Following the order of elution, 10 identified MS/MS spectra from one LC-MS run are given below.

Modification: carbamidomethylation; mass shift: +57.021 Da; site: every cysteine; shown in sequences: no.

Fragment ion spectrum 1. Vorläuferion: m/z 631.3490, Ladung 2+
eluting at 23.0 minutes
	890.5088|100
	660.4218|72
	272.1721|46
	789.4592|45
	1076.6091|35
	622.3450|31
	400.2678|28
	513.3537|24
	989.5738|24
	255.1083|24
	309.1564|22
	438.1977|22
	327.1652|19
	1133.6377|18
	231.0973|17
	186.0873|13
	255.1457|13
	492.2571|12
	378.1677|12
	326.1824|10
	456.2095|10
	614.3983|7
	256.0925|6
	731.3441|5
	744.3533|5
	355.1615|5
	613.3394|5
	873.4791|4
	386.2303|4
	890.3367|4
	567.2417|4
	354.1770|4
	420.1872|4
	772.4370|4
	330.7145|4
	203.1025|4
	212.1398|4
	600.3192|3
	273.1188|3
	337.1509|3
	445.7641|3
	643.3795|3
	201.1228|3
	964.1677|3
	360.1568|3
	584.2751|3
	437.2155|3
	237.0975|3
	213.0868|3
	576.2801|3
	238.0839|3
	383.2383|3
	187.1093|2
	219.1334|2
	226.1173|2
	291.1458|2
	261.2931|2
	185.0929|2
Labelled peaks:
- 272.1721: y2 +PR
- 400.2678: y3 +K
- 513.3537: y4 +L
- 660.4218: y5 +F
- 330.7145: y5²⁺
- 789.4592: y6 +E
- 890.5088: y7 +T
- 445.7641: y7²⁺
- 989.5738: y8 +V
- 1076.6091: y9 +S
- 1133.6377: y10 +G
- 186.0873: b2 +QG
- 273.1188: b3 +S
- 255.1457: y2-NH3
- 383.2383: y3-NH3
- 772.4370: y6-NH3
- 386.2303: y6-H2O²⁺
- 873.4791: y7-NH3
- 255.1083: b3-H2O
- 256.0925: b3-NH3
- 354.1770: b4-H2O
- 355.1615: b4-NH3
- 456.2095: b5-NH3
- 584.2751: b6-H2O
- 731.3441: b7-H2O
- 622.3450: precursor-H2O²⁺
- 187.1093: int(SV)
- 201.1228: int(VT)
- 203.1025: int(TE-CO)
- 213.0868: int(TE-H2O)
- 231.0973: int(TE)
- 360.1568: int(TEF-H2O)
- 378.1677: int(TEF)
Peptide: QGSVTEFLKPR, near certain, 99%
Modified residues: none | Cleavages seen: 9 of 10 | Order not shown by the fragments: P10-R11

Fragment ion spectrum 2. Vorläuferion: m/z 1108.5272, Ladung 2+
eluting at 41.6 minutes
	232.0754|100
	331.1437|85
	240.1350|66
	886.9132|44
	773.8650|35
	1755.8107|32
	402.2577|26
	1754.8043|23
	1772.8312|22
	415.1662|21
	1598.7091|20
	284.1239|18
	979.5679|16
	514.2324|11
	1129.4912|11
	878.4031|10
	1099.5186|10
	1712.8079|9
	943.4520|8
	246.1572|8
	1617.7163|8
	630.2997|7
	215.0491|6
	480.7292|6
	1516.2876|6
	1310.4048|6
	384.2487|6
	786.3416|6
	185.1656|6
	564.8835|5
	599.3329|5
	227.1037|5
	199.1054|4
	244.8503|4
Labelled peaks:
- 402.2577: y3 +ARR
- 630.2997: y11²⁺
- 773.8650: y14²⁺ +GMV
- 1772.8312: y16 +PE
- 886.9132: y16²⁺
- 943.4520: y17²⁺ +I
- 232.0754: b2 +AC
- 331.1437: b3 +V
- 384.2487: y3-H2O
- 1129.4912: y10-NH3
- 1754.8043: y16-H2O
- 1755.8107: y16-NH3
- 878.4031: y16-NH3²⁺
- 1099.5186: precursor-H2O²⁺
- 199.1054: int(PE-CO)
- 227.1037: int(PE)
- 284.1239: int(PEG)
- 415.1662: int(PEGM)
- 514.2324: int(PEGMV)
Peptide: ACVIPEGMVIGENAEEDARR, very likely, 90%
Modified residues: only the fixed ones | Cleavages seen: 6 of 19 | Order not shown by the fragments: A1-C2, P5-E6, G7-V9, I10-D17, A18-R20

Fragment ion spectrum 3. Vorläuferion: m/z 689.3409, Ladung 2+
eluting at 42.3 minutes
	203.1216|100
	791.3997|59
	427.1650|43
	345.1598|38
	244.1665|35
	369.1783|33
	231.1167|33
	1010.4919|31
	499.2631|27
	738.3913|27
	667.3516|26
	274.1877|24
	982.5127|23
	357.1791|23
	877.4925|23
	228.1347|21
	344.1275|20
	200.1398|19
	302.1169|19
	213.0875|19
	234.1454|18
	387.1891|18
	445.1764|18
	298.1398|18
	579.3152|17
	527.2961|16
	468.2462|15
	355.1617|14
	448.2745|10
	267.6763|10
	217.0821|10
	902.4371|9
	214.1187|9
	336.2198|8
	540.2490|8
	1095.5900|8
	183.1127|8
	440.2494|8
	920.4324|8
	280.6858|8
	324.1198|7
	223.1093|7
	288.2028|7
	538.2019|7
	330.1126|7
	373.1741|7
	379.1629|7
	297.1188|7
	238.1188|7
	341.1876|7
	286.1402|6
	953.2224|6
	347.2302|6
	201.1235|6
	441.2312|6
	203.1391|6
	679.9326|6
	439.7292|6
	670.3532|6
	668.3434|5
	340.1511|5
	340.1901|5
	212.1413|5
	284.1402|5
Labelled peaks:
- 234.1454: y2 +SK
- 347.2302: y3 +I
- 448.2745: y4 +T
- 579.3152: y5 +M
- 791.3997: y7 +PD
- 920.4324: y8 +E
- 231.1167: b2 +MV
- 345.1598: b3 +N
- 902.4371: y8-H2O
- 203.1216: a2
- 340.1901: int(LEP)
- 344.1275: int(PDM)
- 357.1791: int(NLE)
- 445.1764: int(PDMT)
Peptide: MVNLEPDMTISK, near certain, 99%
Modified residues: none | Cleavages seen: 8 of 11 | Order not shown by the fragments: M1-V2, P6-D7, S11-K12
Probable second peptide in the scan: RAEAAPAATGGGIPGM[Oxidation]LPWPK, 3+, precursor 688.70. Ions: y2 244.1665, b5 499.2631, y4 527.2961, b7 667.3516, b8 738.3913

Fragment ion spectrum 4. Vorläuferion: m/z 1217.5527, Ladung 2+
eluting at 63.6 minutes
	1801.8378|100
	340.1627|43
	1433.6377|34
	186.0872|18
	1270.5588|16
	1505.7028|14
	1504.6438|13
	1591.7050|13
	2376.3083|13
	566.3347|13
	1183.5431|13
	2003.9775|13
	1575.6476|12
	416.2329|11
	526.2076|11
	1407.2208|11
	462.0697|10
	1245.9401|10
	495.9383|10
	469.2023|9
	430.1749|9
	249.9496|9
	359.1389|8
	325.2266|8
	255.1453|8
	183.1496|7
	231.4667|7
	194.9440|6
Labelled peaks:
- 416.2329: y4
- 1183.5431: y10
- 1270.5588: y11 +S
- 1433.6377: y12 +Y
- 1504.6438: y13 +A
- 1591.7050: y14 +S
- 1801.8378: y16 +PL
- 186.0872: b2 +NA
- 255.1453: y2-NH3
Peptide: NASGTMAPLSAYSSTEWTYGSPR, very likely, 90%
Modified residues: none | Cleavages seen: 8 of 22 | Order not shown by the fragments: N1-A2, S3-A7, P8-L9, S14-Y19, G20-R23

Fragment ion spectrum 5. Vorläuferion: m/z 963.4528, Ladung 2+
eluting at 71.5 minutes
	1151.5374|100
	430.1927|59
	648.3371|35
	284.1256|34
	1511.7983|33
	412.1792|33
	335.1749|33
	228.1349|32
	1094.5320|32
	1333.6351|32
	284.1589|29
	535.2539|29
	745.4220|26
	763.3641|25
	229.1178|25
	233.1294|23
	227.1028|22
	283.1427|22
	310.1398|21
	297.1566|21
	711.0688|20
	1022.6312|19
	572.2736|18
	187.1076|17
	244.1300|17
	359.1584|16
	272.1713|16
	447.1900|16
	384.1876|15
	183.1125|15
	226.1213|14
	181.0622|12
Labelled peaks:
- 335.1749: y3 +GMK
- 535.2539: y5 +AE
- 648.3371: y6 +L
- 763.3641: y7 +D
- 1151.5374: y11
- 359.1584: b4
- 430.1927: b5 +A
- 447.1900: y4-NH3
- 1333.6351: y13-CH4SO
- 284.1256: b3-H2O
- 412.1792: b5-H2O
- 187.1076: int(SV)
- 228.1349: int(VGA)
- 229.1178: int(DL)
- 244.1300: int(SVG)
Peptide: DSVGAVVM[Oxidation]GPYADLAEGMK, very likely, 90%
Modified residues: oxidation on M8 | Cleavages seen: 7 of 18 | Order not shown by the fragments: D1-G4, V6-M8, G9-A12, A15-E16, G17-K19

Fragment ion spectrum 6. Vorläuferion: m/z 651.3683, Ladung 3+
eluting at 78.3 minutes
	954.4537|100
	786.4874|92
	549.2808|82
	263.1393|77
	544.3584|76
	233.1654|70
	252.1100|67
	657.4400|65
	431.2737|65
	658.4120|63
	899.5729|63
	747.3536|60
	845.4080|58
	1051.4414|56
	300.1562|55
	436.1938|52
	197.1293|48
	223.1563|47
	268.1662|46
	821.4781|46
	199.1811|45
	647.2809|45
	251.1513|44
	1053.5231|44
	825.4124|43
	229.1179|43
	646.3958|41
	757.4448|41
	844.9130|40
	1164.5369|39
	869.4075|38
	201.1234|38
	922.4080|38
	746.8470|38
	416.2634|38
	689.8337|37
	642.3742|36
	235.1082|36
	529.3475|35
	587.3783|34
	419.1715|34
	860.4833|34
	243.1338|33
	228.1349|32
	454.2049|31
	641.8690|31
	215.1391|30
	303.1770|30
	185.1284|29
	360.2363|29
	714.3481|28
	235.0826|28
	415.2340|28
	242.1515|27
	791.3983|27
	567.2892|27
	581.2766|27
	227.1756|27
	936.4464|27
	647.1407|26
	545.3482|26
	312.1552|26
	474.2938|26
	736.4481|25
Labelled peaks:
- 360.2363: y3 +GRK
- 431.2737: y4 +A
- 544.3584: y5 +L
- 657.4400: y6 +L
- 786.4874: y7 +E
- 899.5729: y8 +L
- 185.1284: b2 +LA
- 825.4124: b8
- 954.4537: b9 +E
- 1053.5231: b10 +V
- 936.4464: b9-H2O
- 242.1515: int(LAG)
Peptide: LAHTTSVDEVLELLAGRK, near certain, 99%
Modified residues: none | Cleavages seen: 9 of 17 | Order not shown by the fragments: L1-A2, H3-D8, G16-K18

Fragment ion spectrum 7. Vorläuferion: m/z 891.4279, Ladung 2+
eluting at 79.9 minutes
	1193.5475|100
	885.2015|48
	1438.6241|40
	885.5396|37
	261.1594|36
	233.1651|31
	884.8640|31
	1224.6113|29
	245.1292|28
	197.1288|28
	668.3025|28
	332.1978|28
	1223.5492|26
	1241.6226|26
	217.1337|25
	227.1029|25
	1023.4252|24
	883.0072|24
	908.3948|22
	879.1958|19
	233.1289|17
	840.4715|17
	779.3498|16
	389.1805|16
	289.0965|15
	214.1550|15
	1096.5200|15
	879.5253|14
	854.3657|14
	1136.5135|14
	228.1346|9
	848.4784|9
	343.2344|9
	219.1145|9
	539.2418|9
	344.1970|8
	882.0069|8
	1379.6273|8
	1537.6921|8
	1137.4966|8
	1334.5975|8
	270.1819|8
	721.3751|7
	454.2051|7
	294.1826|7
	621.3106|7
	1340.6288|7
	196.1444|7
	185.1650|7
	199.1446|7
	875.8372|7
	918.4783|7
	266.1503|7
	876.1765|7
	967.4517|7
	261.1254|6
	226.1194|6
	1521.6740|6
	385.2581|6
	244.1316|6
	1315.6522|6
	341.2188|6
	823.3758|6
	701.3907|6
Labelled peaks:
- 668.3025: y5
- 854.3657: y7 +AD
- 967.4517: y8 +I
- 1193.5475: y10 +PE
- 1379.6273: y11 +W
- 261.1594: b2 +FL
- 332.1978: b3 +A
- 233.1651: a2
Peptide: FLAAWPEIADNYSER, near certain, 99%
Modified residues: none | Cleavages seen: 7 of 14 | Order not shown by the fragments: F1-L2, P6-E7, A9-D10, N11-R15

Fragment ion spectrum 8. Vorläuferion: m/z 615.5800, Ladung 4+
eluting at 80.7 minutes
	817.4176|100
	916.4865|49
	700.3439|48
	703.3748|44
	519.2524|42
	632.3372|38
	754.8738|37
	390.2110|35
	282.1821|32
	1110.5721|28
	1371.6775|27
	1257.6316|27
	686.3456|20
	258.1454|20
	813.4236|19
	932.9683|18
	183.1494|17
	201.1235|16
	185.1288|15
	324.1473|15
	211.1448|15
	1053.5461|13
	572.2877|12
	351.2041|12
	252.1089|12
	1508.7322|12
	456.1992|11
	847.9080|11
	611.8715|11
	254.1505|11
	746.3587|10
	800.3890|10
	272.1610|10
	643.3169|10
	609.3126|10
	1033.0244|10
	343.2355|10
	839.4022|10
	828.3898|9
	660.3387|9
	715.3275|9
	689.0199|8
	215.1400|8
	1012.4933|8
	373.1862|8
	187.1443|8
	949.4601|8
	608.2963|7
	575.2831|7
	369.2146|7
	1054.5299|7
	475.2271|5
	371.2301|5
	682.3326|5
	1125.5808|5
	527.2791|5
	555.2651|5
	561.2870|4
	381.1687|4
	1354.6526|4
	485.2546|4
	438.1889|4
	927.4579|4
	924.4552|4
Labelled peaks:
- 390.2110: y3 +SQR
- 519.2524: y4 +E
- 632.3372: y5 +L
- 703.3748: y6 +A
- 817.4176: y7 +N
- 916.4865: y8 +V
- 1053.5461: y9 +H
- 527.2791: y9²⁺
- 1110.5721: y10 +G
- 1257.6316: y11 +F
- 1371.6775: y12 +N
- 686.3456: y12²⁺
- 1508.7322: y13 +H
- 754.8738: y13²⁺
- 847.9080: y14²⁺ +W
- 932.9683: y16²⁺ +GL
- 1033.0244: y18²⁺ +SL
- 689.0199: y18³⁺
- 211.1448: b2 +LP
- 282.1821: b3 +A
- 373.1862: y3-NH3
- 800.3890: y7-NH3
- 1354.6526: y12-NH3
- 746.3587: y13-NH3²⁺
- 839.4022: y14-NH3²⁺
- 924.4552: y16-NH3²⁺
- 183.1494: a2
- 185.1288: int(AL)
- 201.1235: int(LS)
- 252.1089: int(HN)
- 254.1505: int(ALS-H2O)
- 258.1454: int(SLG)
- 272.1610: int(ALS)
- 324.1473: int(WH)
- 369.2146: int(PALS)
- 371.2301: int(LSLG)
- 438.1889: int(WHN)
- 456.1992: int(HNFG)
Peptide: LPALSLGLWHNFGHVNALESQR, near certain, 99%
Modified residues: none | Cleavages seen: 16 of 21 | Order not shown by the fragments: L1-P2, S5-L6, G7-L8, S20-R22

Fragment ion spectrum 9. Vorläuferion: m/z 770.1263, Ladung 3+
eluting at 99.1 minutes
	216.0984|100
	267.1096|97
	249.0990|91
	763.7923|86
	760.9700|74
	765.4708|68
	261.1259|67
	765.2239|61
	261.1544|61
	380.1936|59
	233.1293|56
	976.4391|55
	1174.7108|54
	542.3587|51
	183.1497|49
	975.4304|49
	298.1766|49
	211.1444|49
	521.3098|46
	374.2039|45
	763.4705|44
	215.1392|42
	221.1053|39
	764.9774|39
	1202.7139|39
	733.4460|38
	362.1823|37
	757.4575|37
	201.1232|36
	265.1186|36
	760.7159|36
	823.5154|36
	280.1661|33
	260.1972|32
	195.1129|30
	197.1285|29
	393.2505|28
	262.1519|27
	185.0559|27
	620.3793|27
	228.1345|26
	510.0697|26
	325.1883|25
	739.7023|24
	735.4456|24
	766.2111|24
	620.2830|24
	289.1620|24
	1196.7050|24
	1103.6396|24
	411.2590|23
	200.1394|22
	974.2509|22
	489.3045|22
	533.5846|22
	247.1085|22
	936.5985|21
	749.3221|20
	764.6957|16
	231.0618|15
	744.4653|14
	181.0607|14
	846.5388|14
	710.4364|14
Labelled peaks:
- 261.1544: y2 +NK
- 521.3098: y4 +FL
- 620.3793: y5 +V
- 733.4460: y6 +I
- 846.5388: y7 +I
- 267.1096: b2 +EH
- 380.1936: b3 +I
- 1103.6396: b10
- 1202.7139: b11 +V
- 249.0990: b2-H2O
- 362.1823: b3-H2O
- 1174.7108: a11
Peptide: EHILLGRQVGVPYIIVFLNK, very likely, 90%
Modified residues: none | Cleavages seen: 9 of 19 | Order not shown by the fragments: E1-H2, L4-G10, P12-Y13, F17-L18, N19-K20

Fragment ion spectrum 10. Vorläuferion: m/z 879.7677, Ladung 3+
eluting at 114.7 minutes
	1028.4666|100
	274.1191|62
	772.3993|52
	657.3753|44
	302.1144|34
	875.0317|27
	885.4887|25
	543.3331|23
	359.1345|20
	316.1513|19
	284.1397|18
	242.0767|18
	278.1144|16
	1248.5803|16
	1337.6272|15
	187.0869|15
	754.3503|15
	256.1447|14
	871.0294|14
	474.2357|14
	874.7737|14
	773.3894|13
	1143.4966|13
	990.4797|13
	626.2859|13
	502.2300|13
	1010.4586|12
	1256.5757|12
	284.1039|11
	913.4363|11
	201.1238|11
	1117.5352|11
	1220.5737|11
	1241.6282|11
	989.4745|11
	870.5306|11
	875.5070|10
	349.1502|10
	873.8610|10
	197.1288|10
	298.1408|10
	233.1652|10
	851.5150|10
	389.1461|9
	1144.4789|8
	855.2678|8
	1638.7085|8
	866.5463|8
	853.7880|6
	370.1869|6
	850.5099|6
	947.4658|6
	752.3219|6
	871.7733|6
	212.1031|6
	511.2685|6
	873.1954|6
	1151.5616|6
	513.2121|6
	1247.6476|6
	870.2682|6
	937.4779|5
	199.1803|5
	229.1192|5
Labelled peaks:
- 543.3331: y4
- 657.3753: y6 +GG
- 772.3993: y7 +D
- 885.4887: y8 +I
- 1241.6282: y12
- 937.4779: y17²⁺
- 302.1144: b2 +DW
- 359.1345: b3 +G
- 990.4797: b8
- 1248.5803: b10 +EE
- 1638.7085: b14
- 284.1039: b2-H2O
- 1010.4586: b18-NH3²⁺
- 274.1191: a2
- 1220.5737: a10
- 212.1031: int(GGP)
- 349.1502: int(GYQ)
Peptide: DWGYQLAREEFGGELIDGGPWLK with an M+1 precursor, very likely, 90%
Modified residues: none | Cleavages seen: 11 of 22 | Order not shown by the fragments: D1-W2, Y4-L6, A7-R8, G12-E14, P20-K23

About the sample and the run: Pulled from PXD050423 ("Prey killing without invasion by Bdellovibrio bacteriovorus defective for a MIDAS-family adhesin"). The proteins were cleaved with trypsin. MS instrument: Q Exactive | fragmentation: HCD.